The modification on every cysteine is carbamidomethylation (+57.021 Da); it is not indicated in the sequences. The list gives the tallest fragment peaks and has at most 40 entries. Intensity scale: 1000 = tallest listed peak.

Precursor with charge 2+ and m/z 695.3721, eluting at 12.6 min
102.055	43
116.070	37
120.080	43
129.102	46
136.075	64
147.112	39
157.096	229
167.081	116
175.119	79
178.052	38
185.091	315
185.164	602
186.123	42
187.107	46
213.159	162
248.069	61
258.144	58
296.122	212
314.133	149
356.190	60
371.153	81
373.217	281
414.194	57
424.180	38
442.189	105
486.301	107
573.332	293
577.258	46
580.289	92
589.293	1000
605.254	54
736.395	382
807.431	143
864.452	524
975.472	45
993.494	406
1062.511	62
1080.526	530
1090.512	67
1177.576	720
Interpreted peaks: 175.12 (y1 +R); 373.22 (y3 +PT); 486.30 (y4 +L); 573.33 (y5 +S); 736.40 (y6 +Y); 807.43 (y7 +A); 864.45 (y8 +G); 993.49 (y9 +E); 1080.53 (y10 +S); 1177.58 (y11 +P); 589.29 (y11^2+); 213.16 (b2 +VI); 356.19 (y3-NH3); 1062.51 (y10-H2O); 580.29 (y11-H2O^2+); 185.16 (a2); 157.10 (internal PS-CO); 167.08 (internal PS-H2O); 185.09 (internal PS); 296.12 (internal PSE-H2O); 314.13 (internal PSE); 371.15 (internal PSEG); 442.19 (internal PSEGA); 605.25 (internal PSEGAY); 102.06 (Imm-E); 136.08 (Imm-Y)
Suggested sequence: VIPSEGAYSLPTR
Confidence in the match: 0.99
Precursor mass error: -0.2 ppm
Neutral mass: 1388.730 Da

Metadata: Species listed for the study: Dictyostelium discoideum and Salmonella enterica subsp. enterica serovar Typhimurium str. 14028S. The peptides come from proteins digested with trypsin. Mass spectrometer: Q Exactive. Fragmentation method: HCD.